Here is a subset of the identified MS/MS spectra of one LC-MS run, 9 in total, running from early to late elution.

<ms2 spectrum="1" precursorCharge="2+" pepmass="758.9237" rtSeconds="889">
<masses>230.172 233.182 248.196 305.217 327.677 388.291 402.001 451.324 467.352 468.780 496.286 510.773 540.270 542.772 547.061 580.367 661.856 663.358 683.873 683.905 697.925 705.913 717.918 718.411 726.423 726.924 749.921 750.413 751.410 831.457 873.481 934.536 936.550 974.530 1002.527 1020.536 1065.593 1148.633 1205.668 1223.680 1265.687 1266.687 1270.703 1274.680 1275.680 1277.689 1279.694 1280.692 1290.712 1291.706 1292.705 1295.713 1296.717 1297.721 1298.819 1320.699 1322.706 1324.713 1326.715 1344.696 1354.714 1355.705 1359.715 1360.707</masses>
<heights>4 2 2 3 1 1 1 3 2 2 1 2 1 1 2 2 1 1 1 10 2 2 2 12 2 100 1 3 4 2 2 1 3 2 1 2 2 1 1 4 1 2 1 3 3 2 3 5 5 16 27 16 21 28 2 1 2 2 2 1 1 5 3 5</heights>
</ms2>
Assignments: 451.324 is y1 +K[TMTpro] | 580.367 is y2 +E | 936.550 is y5 +AER | 468.780 is y5++ | 1065.593 is y6 +E | 873.481 is b5-CH4SO | 1002.527 is b6-CH4SO | 726.924 is precursor-CH4SO++ | 749.921 is precursor-H2O++ | 750.413 is precursor-NH3++ | 305.217 is cleaved tag
Top candidate: [TMTpro]-M[Oxidation]EAEREK[TMTpro] (0.90)
Modified residues: a TMTpro tag on the N-terminus, oxidation on M1 and a TMTpro tag on K7 | Share of listed intensity explained: 34% | Protein's organism: Mus musculus

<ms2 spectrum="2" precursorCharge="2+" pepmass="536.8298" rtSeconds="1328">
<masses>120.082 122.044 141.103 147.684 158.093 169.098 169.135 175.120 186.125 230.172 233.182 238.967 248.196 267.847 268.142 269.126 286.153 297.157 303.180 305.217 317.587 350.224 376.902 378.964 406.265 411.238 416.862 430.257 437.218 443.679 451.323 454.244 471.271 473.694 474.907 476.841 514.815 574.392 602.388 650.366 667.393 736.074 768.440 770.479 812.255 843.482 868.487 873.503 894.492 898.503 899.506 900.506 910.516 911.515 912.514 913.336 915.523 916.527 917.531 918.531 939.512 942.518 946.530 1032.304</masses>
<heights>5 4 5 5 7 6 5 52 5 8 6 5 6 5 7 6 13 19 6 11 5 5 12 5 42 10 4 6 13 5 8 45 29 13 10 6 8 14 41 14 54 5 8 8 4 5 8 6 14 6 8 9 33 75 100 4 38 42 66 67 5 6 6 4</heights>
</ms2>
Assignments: 175.120 is y1 +R | 303.180 is y2 +Q | 471.271 is y4 +PA | 667.393 is y6 +PV | 406.265 is b1 +[TMTpro]-T | 602.388 is b3 +PV | 770.479 is b5 +PA | 158.093 is y1-NH3 | 286.153 is y2-NH3 | 454.244 is y4-NH3 | 650.366 is y6-NH3 | 574.392 is a3 | 297.157 is internal PAQ | 305.217 is cleaved tag
Top candidate: [TMTpro]-TPVPAQR (0.85) / something else (0.15)
Modified residues: a TMTpro tag on the N-terminus | Share of listed intensity explained: 33% | Protein's organism: Mus musculus

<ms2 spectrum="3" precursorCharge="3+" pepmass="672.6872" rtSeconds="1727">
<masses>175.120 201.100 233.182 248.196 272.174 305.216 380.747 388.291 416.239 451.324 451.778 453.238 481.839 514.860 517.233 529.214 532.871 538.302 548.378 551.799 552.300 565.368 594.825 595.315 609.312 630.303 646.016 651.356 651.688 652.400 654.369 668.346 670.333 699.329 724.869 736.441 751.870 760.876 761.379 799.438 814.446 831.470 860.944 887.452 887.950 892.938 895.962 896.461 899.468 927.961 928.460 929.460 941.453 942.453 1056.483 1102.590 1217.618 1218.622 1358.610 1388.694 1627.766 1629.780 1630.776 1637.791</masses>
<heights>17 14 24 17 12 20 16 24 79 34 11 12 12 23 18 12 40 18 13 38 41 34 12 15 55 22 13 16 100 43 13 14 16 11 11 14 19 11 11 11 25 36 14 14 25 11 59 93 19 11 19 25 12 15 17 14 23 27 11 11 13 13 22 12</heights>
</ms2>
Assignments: 451.324 is y1 +K[TMTpro] | 565.368 is y2 +N | 652.400 is y3 +S | 799.438 is y4 +M[Oxidation] | 831.470 is b5 | 416.239 is b5++ | 1102.590 is b8 +VGD | 551.799 is b8++ | 1217.618 is b9 +D | 609.312 is b9++ | 896.461 is y5-H2O | 814.446 is b5-NH3 | 651.356 is precursor-CH4SO+++ | 305.216 is cleaved tag | 552.300 is b8++ iso1 | 1218.622 is b9 iso1
Top candidate: [TMTpro]-RAPSDVGDDM[Oxidation]SNK[TMTpro] (0.99)
Modified residues: a TMTpro tag on the N-terminus, oxidation on M10 and a TMTpro tag on K13 | Share of listed intensity explained: 40% | Protein's organism: Mus musculus

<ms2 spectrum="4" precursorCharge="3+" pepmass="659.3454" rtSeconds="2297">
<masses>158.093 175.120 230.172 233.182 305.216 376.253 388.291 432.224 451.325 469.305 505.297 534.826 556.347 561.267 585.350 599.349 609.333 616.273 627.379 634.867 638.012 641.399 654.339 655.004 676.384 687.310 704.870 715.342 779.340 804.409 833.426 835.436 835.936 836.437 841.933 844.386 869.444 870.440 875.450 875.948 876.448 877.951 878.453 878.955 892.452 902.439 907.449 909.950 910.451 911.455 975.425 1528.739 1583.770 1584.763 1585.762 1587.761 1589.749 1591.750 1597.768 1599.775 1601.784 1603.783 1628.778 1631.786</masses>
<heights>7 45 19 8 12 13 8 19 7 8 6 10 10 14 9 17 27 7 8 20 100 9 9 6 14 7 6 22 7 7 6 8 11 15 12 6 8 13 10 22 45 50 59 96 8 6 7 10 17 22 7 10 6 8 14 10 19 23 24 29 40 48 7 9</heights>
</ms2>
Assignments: 175.120 is y1 +R | 432.224 is y3 +QE | 561.267 is y4 +E | 779.340 is y6 +AM[Oxidation] | 376.253 is b1 +[TMTpro]-A | 505.297 is b2 +E | 469.305 is b3++ +K[TMTpro] | 534.826 is b4++ +M | 599.349 is b5++ +E | 634.867 is b6++ +A | 158.093 is y1-NH3 | 715.342 is y6-CH4SO | 844.386 is y7-CH4SO | 975.425 is y8-CH4SO | 892.452 is b10-H2O++ | 638.012 is precursor-CH4SO+++ | 305.216 is cleaved tag
Top candidate: [TMTpro]-AEK[TMTpro]MEAM[Oxidation]EQER (0.99)
Modified residues: a TMTpro tag on the N-terminus, a TMTpro tag on K3 and oxidation on M7 | Share of listed intensity explained: 28% | Protein's organism: Mus musculus

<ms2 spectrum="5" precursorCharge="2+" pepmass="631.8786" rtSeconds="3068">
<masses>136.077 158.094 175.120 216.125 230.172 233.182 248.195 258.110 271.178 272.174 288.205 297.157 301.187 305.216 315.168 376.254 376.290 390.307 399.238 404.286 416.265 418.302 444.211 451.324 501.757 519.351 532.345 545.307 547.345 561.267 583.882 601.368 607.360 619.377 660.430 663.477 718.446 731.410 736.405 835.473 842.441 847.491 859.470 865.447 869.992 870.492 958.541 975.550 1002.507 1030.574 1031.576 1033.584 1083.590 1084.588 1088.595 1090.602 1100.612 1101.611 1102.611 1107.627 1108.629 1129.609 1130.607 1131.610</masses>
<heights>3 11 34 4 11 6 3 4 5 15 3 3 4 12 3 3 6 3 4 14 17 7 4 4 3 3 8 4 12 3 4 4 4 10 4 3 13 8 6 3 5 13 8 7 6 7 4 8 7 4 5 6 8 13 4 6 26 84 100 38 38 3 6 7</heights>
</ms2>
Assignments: 175.120 is y1 +R | 288.205 is y2 +I | 416.265 is y3 +Q | 545.307 is y4 +E | 731.410 is y6 +SV | 859.470 is y7 +Q | 404.286 is b1 +[TMTpro]-V | 532.345 is b2 +Q | 619.377 is b3 +S | 718.446 is b4 +V | 847.491 is b5 +E | 975.550 is b6 +Q | 158.094 is y1-NH3 | 271.178 is y2-NH3 | 399.238 is y3-NH3 | 842.441 is y7-NH3 | 601.368 is b3-H2O | 376.290 is a1 | 297.157 is internal QSV-H2O | 315.168 is internal QSV | 444.211 is internal QSVE | 305.216 is cleaved tag
Top candidate: [TMTpro]-VQSVEQIR (0.99)
Modified residues: a TMTpro tag on the N-terminus | Share of listed intensity explained: 29%

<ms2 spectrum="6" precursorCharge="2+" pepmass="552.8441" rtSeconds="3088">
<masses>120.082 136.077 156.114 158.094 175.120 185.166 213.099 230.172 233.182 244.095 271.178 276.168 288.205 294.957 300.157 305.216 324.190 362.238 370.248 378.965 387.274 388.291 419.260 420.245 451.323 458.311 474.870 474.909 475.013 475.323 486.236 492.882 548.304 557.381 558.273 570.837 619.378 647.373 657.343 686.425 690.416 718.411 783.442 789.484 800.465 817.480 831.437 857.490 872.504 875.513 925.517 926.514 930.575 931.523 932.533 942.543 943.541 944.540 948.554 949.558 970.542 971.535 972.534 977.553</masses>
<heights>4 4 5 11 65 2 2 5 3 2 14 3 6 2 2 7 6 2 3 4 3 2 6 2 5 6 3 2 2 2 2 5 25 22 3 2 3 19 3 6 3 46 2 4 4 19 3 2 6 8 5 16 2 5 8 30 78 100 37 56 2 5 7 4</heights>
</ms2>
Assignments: 175.120 is y1 +R | 288.205 is y2 +L | 387.274 is y3 +V | 458.311 is y4 +A | 557.381 is y5 +V | 686.425 is y6 +E | 419.260 is b1 +[TMTpro]-N | 548.304 is b2 +E | 647.373 is b3 +V | 718.411 is b4 +A | 817.480 is b5 +V | 158.094 is y1-NH3 | 271.178 is y2-NH3 | 370.248 is y3-NH3 | 619.378 is a3 | 690.416 is a4 | 789.484 is a5 | 300.157 is internal EVA | 305.216 is cleaved tag
Top candidate: [TMTpro]-NEVAVLR (0.99)
Modified residues: a TMTpro tag on the N-terminus | Share of listed intensity explained: 37% | Protein's organism: Mus musculus

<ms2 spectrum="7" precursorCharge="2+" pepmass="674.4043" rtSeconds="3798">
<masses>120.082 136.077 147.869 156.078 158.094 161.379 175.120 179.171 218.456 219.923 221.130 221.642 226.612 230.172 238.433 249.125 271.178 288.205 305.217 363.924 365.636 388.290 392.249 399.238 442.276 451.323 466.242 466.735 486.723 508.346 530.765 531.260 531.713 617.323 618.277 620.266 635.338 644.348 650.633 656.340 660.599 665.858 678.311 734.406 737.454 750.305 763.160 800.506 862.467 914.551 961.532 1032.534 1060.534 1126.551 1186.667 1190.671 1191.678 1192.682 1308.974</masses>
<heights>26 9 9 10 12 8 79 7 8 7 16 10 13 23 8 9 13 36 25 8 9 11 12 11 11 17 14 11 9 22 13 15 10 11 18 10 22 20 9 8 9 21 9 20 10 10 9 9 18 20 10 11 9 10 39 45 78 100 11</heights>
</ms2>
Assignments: 175.120 is y1 +R | 288.205 is y2 +I | 800.506 is y7 | 914.551 is y8 +N | 635.338 is b3 +[TMTpro]-ENS | 734.406 is b4 +V | 862.467 is b5 +Q | 961.532 is b6 +V | 158.094 is y1-NH3 | 271.178 is y2-NH3 | 617.323 is b3-H2O | 305.217 is cleaved tag
Top candidate: [TMTpro]-ENSVQVVIR (0.99)
Modified residues: a TMTpro tag on the N-terminus | Share of listed intensity explained: 26% | Protein's organism: Mus musculus

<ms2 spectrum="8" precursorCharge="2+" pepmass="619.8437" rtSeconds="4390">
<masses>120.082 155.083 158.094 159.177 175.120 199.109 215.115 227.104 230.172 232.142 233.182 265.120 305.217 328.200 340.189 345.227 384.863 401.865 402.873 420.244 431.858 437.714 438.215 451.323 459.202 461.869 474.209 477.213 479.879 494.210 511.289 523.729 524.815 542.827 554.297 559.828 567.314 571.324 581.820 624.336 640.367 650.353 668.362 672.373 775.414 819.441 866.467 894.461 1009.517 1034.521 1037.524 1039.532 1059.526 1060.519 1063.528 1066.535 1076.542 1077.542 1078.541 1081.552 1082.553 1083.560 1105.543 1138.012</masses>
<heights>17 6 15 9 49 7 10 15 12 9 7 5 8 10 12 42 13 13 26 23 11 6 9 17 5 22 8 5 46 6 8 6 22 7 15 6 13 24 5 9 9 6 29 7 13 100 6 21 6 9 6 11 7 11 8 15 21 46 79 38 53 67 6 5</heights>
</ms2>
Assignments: 175.120 is y1 +R | 232.142 is y2 +G | 345.227 is y3 +L | 571.324 is y5 +PE | 672.373 is y6 +T | 819.441 is y7 +F | 420.244 is b1 +[TMTpro]-D | 567.314 is b2 +F | 668.362 is b3 +T | 894.461 is b5 +PE | 158.094 is y1-NH3 | 215.115 is y2-NH3 | 328.200 is y3-NH3 | 554.297 is y5-NH3 | 650.353 is b3-H2O | 640.367 is a3 | 866.467 is a5 | 340.189 is internal PEL | 120.082 is immonium F | 305.217 is cleaved tag
Top candidate: [TMTpro]-DFTPELGR (0.99)
Modified residues: a TMTpro tag on the N-terminus | Share of listed intensity explained: 37% | Protein's organism: Mus musculus

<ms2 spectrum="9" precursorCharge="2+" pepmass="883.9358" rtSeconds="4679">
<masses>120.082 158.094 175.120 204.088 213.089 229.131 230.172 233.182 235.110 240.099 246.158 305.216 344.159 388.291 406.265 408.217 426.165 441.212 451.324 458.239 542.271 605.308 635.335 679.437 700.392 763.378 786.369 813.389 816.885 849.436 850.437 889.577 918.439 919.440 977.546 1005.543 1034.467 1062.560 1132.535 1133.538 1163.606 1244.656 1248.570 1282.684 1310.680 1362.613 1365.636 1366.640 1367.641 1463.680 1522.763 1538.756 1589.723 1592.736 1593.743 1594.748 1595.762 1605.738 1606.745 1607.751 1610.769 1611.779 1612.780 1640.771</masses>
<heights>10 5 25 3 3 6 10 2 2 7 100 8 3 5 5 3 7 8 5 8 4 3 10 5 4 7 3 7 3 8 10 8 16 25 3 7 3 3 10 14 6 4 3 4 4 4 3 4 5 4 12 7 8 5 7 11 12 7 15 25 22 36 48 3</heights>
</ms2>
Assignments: 175.120 is y1 +R | 918.439 is y8 | 1132.535 is y10 +VD | 406.265 is b1 +[TMTpro]-T | 635.335 is b3 +ND | 849.436 is b5 +VD | 158.094 is y1-NH3 | 120.082 is immonium F | 305.216 is cleaved tag | 1133.538 is y10 iso1
Top candidate: [TMTpro]-TNDVDFSSSTFSR (0.90)
Modified residues: a TMTpro tag on the N-terminus | Share of listed intensity explained: 17% | Protein's organism: Mus musculus

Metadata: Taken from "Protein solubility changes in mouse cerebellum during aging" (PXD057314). The sample originates from Mus musculus. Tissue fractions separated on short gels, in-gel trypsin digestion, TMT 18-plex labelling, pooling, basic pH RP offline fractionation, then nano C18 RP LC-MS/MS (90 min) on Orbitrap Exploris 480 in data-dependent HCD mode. The sample: run type: fraction series; material: cerebellum; fraction: 54. Proteolysis: trypsin. The mass spectrometer used was Orbitrap Exploris 480, with HCD as the fragmentation method.